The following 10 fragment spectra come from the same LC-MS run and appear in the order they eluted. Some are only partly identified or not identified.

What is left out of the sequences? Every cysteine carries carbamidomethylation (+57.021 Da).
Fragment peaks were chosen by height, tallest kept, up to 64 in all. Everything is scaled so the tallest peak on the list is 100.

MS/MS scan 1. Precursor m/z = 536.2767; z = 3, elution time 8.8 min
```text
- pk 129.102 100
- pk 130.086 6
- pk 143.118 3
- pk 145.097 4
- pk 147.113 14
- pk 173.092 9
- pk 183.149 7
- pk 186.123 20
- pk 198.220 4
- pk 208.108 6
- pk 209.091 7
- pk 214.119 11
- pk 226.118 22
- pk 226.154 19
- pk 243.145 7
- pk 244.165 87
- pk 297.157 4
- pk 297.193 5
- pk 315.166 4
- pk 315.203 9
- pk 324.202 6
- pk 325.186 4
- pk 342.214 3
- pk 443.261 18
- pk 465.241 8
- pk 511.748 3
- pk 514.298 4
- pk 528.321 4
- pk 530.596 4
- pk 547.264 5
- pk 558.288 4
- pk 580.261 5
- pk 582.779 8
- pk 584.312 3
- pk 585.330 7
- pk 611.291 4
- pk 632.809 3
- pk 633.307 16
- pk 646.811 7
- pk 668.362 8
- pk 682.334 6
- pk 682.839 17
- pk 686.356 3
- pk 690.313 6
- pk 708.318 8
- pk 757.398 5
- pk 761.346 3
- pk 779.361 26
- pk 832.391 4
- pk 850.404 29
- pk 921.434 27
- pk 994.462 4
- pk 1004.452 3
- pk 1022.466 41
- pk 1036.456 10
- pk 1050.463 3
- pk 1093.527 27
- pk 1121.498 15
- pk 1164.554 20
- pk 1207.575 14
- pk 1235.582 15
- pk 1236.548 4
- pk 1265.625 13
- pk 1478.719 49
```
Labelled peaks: 147.113 y1 +K | 244.165 y2 +P | 315.203 y3 +A | 580.261 y6 +D[Cation:Na]GA | 708.318 y7 +Q | 779.361 y8 +A | 850.404 y9 +A | 921.434 y10 +A | 511.748 y11++ +T | 1093.527 y12 +A | 547.264 y12++ | 1265.625 y14 +TA | 633.307 y14++ | 682.839 y15++ +V | 1478.719 y16 +N | 243.145 b2 +KN | 342.214 b3 +V | 443.261 b4 +T | 514.298 b5 +A | 585.330 b6 +A | 1164.554 b12 | 582.779 b12++ | 611.291 b13++ +G | 646.811 b14++ +A | 682.334 b15++ +A | 129.102 y1-H2O | 130.086 y1-NH3 | 226.154 y2-H2O | 297.193 y3-H2O | 690.313 y7-H2O | 761.346 y8-H2O | 832.391 y9-H2O | 226.118 b2-NH3 | 324.202 b3-H2O | 325.186 b3-NH3 | 668.362 b7-H2O | 530.596 parent-NH3+++ | 145.097 internal-TA-CO | 173.092 internal-TA | 186.123 internal-NV-CO | 214.119 internal-NV | 297.157 internal-GAAP | 315.166 internal-NVT
Potential peptides:
* KNVTAATAAAQDGAAPK, carrying a sodium ion in place of a proton (+21.982 Da) at an undetermined site [high]
Precursor neutral mass: 1605.808 Da

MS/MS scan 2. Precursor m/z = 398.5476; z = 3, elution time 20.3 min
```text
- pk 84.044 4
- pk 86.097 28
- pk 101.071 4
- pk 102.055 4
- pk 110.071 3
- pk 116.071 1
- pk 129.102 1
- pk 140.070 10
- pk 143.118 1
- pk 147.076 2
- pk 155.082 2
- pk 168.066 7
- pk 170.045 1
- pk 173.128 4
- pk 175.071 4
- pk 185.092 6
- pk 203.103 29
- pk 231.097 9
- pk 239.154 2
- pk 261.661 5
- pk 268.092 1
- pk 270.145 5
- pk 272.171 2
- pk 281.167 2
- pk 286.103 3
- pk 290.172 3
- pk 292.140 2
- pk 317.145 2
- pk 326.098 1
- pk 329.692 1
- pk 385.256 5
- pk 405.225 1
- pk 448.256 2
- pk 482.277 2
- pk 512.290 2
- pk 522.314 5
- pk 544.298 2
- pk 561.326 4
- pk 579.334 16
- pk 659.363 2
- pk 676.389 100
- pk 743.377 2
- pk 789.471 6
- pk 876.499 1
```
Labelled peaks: 116.071 y1 +P | 272.171 y2 +R | 385.256 y3 +L | 522.314 y4 +H | 261.661 y4++ | 579.334 y5 +G | 290.172 y5++ | 676.389 y6 +P | 789.471 y7 +L | 876.499 y8 +S | 482.277 y9++ +S | 231.097 b2 +TE | 659.363 y6-NH3 | 203.103 a2 | 147.076 internal-SS-CO | 155.082 internal-PG | 175.071 internal-SS | 292.140 internal-PGH | 405.225 internal-LPGH | 561.326 internal-PGHLR | 84.044 immonium E-H2O | 86.097 immonium L/I | 102.055 immonium E | 110.071 immonium H
Potential peptides:
* TESSLPGHLRP [very high]
Modifications: none
Calculated monoisotopic mass: 1192.6200 Da
Precursor neutral mass: 1192.621 Da

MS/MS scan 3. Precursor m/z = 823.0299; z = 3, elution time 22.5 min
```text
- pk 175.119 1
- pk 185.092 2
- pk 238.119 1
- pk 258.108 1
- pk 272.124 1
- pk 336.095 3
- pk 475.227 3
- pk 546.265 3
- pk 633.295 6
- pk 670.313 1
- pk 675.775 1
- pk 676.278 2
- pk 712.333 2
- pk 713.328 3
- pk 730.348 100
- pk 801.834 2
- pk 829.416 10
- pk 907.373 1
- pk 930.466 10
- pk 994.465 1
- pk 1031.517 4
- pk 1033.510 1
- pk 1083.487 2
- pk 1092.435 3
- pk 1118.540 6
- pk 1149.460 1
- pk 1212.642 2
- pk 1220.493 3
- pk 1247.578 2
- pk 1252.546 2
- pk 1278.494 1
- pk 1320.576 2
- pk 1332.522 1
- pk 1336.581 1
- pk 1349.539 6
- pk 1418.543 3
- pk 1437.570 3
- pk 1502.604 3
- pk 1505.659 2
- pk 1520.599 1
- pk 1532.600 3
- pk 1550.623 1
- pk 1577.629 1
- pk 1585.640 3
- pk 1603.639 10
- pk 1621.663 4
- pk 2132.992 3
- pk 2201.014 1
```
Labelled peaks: 175.119 y1 +R | 475.227 y5 | 238.119 y5++ | 546.265 y6 +A | 633.295 y7 +S | 730.348 y8 +P | 829.416 y9 +V | 930.466 y10 +T | 1031.517 y11 +T | 1118.540 y12 +S | 1247.578 y13 +E | 336.095 b3 +APS[Phospho] | 676.278 b6 +PSR | 1092.435 b10 | 1220.493 b11 +Q | 1349.539 b12 +E | 712.333 y8-H2O | 713.328 y8-NH3 | 2201.014 y22-H3PO4 | 994.465 b10-H3PO4 | 1332.522 b12-NH3 | 1418.543 b13-H2O | 1520.599 b14-NH3 | 185.092 internal-PS | 258.108 internal-EQ
Potential peptides:
* APS[Phospho]PSRTEGEQESTTVPSAGGGER [high]
Modifications: phosphorylation on S3
Calculated monoisotopic mass: 2466.0660 Da
Precursor neutral mass: 2466.068 Da

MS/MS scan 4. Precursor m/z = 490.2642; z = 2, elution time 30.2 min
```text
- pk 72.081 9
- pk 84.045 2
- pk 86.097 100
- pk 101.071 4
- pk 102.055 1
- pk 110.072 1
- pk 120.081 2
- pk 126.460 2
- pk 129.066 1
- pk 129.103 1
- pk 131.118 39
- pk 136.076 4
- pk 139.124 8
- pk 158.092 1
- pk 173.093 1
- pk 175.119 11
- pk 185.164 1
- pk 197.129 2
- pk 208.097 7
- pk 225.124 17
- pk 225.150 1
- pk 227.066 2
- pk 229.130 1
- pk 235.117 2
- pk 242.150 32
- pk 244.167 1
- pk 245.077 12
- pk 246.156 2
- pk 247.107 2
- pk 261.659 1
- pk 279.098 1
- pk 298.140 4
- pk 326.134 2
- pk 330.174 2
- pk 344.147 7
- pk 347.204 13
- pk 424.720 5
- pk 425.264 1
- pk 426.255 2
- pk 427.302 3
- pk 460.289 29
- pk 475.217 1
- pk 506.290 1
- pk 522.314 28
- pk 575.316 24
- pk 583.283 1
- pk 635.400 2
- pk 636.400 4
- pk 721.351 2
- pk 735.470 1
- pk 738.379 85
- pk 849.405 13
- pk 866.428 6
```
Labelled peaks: 175.119 y1 +R | 246.156 y2 +A | 347.204 y3 +T | 460.289 y4 +I | 575.316 y5 +D | 738.379 y6 +Y | 242.150 b2 +LQ | 158.092 y1-NH3 | 229.130 y2-NH3 | 330.174 y3-NH3 | 721.351 y6-NH3 | 849.405 y7-NH3 | 424.720 y7-H2O++ | 225.124 b2-NH3 | 173.093 internal-TA | 279.098 internal-YD | 84.045 immonium Q-NH3 | 86.097 immonium L/I | 101.071 immonium Q | 136.076 immonium Y
Potential peptides:
* LQYDITAR [very high]
Modifications: none
Calculated monoisotopic mass: 978.5134 Da
Precursor neutral mass: 978.514 Da

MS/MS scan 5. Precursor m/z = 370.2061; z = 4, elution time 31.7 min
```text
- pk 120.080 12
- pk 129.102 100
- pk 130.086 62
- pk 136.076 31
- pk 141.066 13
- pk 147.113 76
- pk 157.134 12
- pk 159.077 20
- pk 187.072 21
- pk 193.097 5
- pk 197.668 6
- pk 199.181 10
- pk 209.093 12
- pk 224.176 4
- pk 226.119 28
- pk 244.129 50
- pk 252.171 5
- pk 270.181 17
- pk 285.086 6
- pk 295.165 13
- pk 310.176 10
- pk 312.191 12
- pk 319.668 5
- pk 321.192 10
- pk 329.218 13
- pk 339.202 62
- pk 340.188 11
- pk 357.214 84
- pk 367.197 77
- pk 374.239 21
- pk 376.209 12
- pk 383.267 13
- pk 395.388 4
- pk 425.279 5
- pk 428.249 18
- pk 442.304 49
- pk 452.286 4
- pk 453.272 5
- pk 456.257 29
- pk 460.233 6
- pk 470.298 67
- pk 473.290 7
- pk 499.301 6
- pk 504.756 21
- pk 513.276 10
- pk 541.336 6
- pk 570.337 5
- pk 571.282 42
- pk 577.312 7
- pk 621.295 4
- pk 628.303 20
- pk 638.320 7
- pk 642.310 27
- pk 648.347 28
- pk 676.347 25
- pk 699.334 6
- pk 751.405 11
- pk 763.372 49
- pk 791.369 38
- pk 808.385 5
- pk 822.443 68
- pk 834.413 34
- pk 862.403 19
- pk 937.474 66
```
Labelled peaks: 147.113 y1 +K | 310.176 y2 +Y | 367.197 y3 +G | 638.320 y5 +RN[Deamidated] | 319.668 y5++ | 751.405 y6 +I | 376.209 y6++ | 822.443 y7 +A | 937.474 y8 +D | 504.756 y9++ +A | 244.129 b2 +DK | 357.214 b3 +L | 470.298 b4 +I | 541.336 b5 +A | 129.102 y1-H2O | 130.086 y1-NH3 | 621.295 y5-NH3 | 460.233 y8-H2O++ | 226.119 b2-H2O | 339.202 b3-H2O | 340.188 b3-NH3 | 452.286 b4-H2O | 453.272 b4-NH3 | 329.218 a3 | 442.304 a4 | 159.077 internal-AD-CO | 187.072 internal-AD | 456.257 internal-DAIR | 136.076 immonium Y
Potential peptides:
* DKLIADAIRN[Deamidated]GYK [very high]
Modifications: deamidation on N10
Calculated monoisotopic mass: 1476.7936 Da
Precursor neutral mass: 1476.795 Da

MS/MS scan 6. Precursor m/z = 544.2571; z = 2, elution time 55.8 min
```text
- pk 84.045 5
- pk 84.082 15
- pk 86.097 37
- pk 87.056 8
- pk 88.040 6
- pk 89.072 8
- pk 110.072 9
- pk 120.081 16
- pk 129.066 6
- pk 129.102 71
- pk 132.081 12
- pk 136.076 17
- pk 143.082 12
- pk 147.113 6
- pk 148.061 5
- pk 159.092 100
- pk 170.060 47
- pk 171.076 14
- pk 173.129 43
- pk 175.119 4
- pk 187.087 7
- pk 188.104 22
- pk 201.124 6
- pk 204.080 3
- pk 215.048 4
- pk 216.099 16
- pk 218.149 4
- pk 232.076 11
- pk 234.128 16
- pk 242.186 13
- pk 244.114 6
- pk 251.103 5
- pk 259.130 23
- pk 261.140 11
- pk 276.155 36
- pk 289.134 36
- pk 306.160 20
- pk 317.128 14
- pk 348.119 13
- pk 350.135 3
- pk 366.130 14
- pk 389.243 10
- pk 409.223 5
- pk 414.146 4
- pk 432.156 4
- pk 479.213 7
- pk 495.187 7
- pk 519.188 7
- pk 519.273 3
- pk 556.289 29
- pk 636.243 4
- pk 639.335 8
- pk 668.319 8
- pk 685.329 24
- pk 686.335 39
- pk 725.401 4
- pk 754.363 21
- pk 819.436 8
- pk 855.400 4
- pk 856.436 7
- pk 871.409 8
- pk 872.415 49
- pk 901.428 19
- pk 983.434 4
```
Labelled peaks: 148.061 y1 +E | 276.155 y2 +K | 389.243 y3 +L | 639.335 y5 +SY | 754.363 y6 +D | 901.428 y7 +F | 259.130 y2-NH3 | 306.160 a2 | 348.119 internal-DSY-H2O | 350.135 internal-FDS | 366.130 internal-DSY | 479.213 internal-DSYL | 84.045 immonium E-H2O | 84.082 immonium K-NH3 | 86.097 immonium L/I | 88.040 immonium D | 120.081 immonium F | 136.076 immonium Y | 159.092 immonium W
Potential peptides:
* WFDSYLKE [very high]
Modifications: none
Calculated monoisotopic mass: 1086.5022 Da
Precursor neutral mass: 1086.500 Da

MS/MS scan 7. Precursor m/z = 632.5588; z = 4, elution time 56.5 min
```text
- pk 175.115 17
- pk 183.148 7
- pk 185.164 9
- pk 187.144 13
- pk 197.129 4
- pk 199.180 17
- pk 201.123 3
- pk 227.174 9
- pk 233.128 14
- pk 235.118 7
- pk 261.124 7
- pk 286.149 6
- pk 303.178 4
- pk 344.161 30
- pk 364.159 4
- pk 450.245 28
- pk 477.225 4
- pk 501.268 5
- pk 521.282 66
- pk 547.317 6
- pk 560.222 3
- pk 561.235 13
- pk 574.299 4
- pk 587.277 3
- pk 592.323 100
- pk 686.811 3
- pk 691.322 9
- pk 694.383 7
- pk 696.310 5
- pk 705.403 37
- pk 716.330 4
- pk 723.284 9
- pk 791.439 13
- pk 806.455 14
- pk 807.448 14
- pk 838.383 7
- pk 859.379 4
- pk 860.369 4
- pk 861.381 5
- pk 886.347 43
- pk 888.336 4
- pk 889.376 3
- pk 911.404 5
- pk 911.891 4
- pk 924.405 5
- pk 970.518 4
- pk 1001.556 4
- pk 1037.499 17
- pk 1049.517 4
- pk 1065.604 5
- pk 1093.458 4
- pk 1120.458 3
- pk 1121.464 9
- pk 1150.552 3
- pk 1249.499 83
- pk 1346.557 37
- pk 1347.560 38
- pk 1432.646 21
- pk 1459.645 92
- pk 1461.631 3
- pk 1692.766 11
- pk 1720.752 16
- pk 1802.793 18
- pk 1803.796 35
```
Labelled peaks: 303.178 y2 +QR | 450.245 y3 +F | 521.282 y4 +A | 592.323 y5 +A | 705.403 y6 +L | 806.455 y7 +T | 560.222 b4 | 723.284 b5 +Y | 886.347 b6 +Y | 1120.458 b8 +PH | 1249.499 b9 +E | 1346.557 b10 +P | 1459.645 b11 +I | 860.369 b13++ +PY | 286.149 y2-NH3 | 694.383 y12-H2O++ | 1802.793 b14-H2O | 1803.796 b14-NH3 | 233.128 internal-YP-CO | 235.118 internal-PH | 261.124 internal-YP | 364.159 internal-PHE | 574.299 internal-PHEPI | 1121.464 b8 isotope | 1347.560 b10 isotope
Potential peptides:
* RNCEYYPHEPIPYTLAAFQR at M+2 [very high]
Modifications: only the fixed ones
Calculated monoisotopic mass: 2524.1958 Da
Precursor neutral mass: 2526.206 Da (M+2 peak)

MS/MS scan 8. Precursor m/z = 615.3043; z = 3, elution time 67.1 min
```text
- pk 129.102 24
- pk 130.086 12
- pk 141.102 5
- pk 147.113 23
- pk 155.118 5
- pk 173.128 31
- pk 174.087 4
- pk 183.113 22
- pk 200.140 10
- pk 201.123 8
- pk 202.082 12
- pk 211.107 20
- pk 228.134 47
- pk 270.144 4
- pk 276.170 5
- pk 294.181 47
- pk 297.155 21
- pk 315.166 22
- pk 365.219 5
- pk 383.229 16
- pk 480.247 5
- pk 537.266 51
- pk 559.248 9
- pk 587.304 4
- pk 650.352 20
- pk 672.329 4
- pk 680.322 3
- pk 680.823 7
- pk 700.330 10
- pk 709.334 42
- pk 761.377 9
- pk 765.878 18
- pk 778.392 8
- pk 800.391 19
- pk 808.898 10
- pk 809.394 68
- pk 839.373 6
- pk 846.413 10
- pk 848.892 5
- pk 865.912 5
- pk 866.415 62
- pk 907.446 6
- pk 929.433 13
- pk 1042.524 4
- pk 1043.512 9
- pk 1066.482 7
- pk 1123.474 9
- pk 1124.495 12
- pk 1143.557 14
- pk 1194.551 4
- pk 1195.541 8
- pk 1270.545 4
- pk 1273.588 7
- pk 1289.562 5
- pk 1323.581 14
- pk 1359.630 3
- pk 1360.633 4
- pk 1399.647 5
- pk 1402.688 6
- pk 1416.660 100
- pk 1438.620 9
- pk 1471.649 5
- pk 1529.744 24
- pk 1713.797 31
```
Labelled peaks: no ion series assigned
Potential peptides: unidentified
Precursor neutral mass: 1842.891 Da

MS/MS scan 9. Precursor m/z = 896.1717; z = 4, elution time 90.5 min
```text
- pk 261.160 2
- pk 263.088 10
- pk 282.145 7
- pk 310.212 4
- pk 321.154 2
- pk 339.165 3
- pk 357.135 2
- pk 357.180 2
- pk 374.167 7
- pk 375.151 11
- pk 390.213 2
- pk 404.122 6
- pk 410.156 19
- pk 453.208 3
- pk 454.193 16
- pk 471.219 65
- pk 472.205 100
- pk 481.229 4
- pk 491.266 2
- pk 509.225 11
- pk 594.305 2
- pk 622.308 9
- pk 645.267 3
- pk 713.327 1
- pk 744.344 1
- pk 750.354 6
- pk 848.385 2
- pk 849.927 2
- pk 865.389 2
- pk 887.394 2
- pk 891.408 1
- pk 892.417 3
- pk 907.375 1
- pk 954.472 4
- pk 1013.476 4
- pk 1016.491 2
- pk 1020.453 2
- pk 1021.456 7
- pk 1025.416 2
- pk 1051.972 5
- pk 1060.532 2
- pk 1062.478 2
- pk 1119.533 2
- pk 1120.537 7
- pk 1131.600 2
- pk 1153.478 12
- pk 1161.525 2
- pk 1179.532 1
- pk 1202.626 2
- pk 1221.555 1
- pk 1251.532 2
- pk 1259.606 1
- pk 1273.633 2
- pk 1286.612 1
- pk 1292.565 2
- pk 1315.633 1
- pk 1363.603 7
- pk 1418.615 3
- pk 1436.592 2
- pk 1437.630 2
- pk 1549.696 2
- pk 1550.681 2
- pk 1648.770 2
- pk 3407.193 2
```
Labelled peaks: 374.167 y4 | 471.219 y5 +P | 263.088 b2 +MM | 410.156 b3 +F | 509.225 b4 +V | 622.308 b5 +L | 865.389 b7 +QD | 1025.416 b8 +C | 1153.478 b9 +Q | 1363.603 b11 +PL | 357.135 y4-NH3 | 453.208 y5-H2O | 454.193 y5-NH3 | 1051.972 y21-NH3++ | 481.229 a4 | 282.145 internal-PPS | 310.212 internal-PLV | 339.165 internal-PPSG | 404.122 internal-QDC | 491.266 internal-MFVL
Potential peptides:
* MMFVLQDCQPLVVGGQEYKEDLGTN[Deamidated]SGLPPSGN [very low]
* MMFVLQDCQPLVVGGQ[Deamidated]EYKEDLGTNSGLPPSGN [very low]
* MMFVLQDCQPLVVGGQEYKEDLGTNSGLPPSGN at M+1 [very low]
Precursor neutral mass: 3580.658 Da

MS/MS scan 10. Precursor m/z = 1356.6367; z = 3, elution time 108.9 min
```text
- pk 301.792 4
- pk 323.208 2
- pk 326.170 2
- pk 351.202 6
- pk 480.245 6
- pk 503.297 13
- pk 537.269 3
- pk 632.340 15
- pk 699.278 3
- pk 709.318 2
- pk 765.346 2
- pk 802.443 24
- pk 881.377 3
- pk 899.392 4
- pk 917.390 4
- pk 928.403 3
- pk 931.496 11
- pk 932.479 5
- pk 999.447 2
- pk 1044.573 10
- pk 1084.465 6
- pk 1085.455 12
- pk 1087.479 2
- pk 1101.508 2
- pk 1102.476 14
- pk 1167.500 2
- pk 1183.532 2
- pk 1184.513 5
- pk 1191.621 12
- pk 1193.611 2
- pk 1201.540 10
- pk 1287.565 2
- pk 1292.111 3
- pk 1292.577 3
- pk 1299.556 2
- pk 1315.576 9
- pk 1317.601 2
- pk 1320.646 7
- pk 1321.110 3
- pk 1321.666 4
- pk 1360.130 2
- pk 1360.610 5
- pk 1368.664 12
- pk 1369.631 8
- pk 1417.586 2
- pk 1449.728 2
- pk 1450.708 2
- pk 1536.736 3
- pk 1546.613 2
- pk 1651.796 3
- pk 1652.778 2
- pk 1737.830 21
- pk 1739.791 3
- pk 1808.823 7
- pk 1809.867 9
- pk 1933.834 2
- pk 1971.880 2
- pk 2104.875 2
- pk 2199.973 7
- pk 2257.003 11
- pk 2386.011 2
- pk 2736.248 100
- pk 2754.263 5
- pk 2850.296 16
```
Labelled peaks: 503.297 y4 | 632.340 y5 +E | 802.443 y7 +GI | 931.496 y8 +E | 1044.573 y9 +L | 1191.621 y10 +F | 1449.728 y12 +EE | 1536.736 y13 +S | 1737.830 y15 +SN | 917.390 b8 | 1102.476 b10 +NA | 1201.540 b11 +V | 1315.576 b12 +N | 699.278 b6-H2O | 899.392 b8-H2O | 1084.465 b10-H2O | 1085.455 b10-NH3 | 1183.532 b11-H2O | 1184.513 b11-NH3 | 326.170 internal-PVE | 351.202 internal-PGPV | 480.245 internal-PGPVE | 537.269 internal-PGPVEG
Potential peptides:
* ELAENCTVNAVNPGPVEGPM[Oxidation]YASNSEEFLEGIEGWIK at M+1 [moderate]
* ELAENCTVNAVNP[Oxidation]GPVEGPMYASNSEEFLEGIEGWIK at M+1 [very low]
The peaks do not settle the modification site.
Precursor neutral mass: 4066.888 Da (M+1 peak)

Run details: The sample was prepared from Sordaria macrospora. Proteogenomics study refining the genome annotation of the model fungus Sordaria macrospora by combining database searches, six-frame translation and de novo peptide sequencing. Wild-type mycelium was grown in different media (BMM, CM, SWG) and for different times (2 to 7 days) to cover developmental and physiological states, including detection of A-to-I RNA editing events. Conditions of this sample: strain: R19027 (wild type); genotype: wild type; genome: PRJNA391581; material: mycelium; time: 7 days; medium: BMM liquid medium; method: trypsin digestion, pH 8. Proteins were proteolysed with trypsin.